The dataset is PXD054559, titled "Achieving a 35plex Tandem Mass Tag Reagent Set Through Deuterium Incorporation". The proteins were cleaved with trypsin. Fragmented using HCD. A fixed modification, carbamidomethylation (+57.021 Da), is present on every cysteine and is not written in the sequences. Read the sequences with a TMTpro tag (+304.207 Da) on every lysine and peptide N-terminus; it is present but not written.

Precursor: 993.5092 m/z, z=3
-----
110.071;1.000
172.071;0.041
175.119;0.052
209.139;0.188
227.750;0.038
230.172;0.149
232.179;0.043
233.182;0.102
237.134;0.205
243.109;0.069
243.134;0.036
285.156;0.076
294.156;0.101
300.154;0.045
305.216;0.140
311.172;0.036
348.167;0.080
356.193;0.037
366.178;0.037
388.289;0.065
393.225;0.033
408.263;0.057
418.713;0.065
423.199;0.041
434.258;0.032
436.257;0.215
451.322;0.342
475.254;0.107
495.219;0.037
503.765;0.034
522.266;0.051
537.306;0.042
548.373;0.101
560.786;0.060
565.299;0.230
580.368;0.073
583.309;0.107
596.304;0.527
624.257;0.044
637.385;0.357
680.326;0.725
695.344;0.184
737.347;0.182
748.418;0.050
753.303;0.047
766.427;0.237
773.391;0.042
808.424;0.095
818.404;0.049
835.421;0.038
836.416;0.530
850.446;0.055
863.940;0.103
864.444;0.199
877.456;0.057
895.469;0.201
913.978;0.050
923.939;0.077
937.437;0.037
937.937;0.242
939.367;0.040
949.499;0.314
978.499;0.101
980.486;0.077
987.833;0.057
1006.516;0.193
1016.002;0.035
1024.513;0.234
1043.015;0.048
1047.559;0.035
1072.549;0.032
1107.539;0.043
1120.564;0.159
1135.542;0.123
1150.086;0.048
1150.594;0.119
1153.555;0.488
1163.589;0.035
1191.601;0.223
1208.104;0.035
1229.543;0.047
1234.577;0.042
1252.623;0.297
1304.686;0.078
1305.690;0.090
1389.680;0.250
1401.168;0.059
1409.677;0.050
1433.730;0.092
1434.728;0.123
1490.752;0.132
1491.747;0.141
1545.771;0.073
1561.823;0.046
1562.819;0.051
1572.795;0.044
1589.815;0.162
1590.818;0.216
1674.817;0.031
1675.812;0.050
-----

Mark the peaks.
451.32 y1, 580.37 y2, 637.39 y3, 766.43 y4, 895.47 y5, 1024.51 y6, 1153.56 y7, 1252.62 y8, 1389.68 y9, 695.34 y9++, 1545.77 y11, 773.39 y11++, 1674.82 y12, 1150.09 y19++, 436.26 b1, 565.30 b2, 680.33 b3, 737.35 b4, 836.42 b5, 949.50 b6, 1006.52 b7, 1120.56 b8, 1191.60 b9, 1304.69 b10, 1433.73 b11, 1490.75 b12, 1589.82 b13, 863.94 b14++, 748.42 y4-H2O, 877.46 y5-H2O, 1135.54 y7-H2O, 818.40 b5-H2O, 1572.80 b13-NH3, 408.26 a1, 537.31 a2, 808.42 a5, 1561.82 a13, 987.83 parent-NH3+++, 172.07 internal-GN, 209.14 internal-VH-CO, 237.13 internal-VH, 243.11 internal-GNA, 243.13 internal-LE, 285.16 internal-LGN, 294.16 internal-GVH, 300.15 internal-LEG, 348.17 internal-HVE-H2O, 356.19 internal-LGNA, 366.18 internal-HVE, 393.23 internal-GVHV, 423.20 internal-EGVH, 495.22 internal-HVEE, 110.07 imm H, 305.22 cleaved tag, 864.44 b14++ M+1, 1150.59 y19++ M+1, 1305.69 b10 M+1, 1434.73 b11 M+1, 1491.75 b12 M+1, 1562.82 a13 M+1, 1590.82 b13 M+1, 1675.81 y12 M+1

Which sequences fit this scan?
MEN(deam)GVLGNALEGVHVEEEEGEK (0.90)

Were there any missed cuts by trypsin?
No, none.

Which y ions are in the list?
y1, y2, y3, y4, y5, y6, y7, y8, y9, y11, y12 and y19.

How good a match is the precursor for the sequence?
Computed m/z 993.5018, giving +7.4 ppm error.

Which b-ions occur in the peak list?
b1, b2, b3, b4, b5, b6, b7, b8, b9, b10, b11, b12, b13 and b14.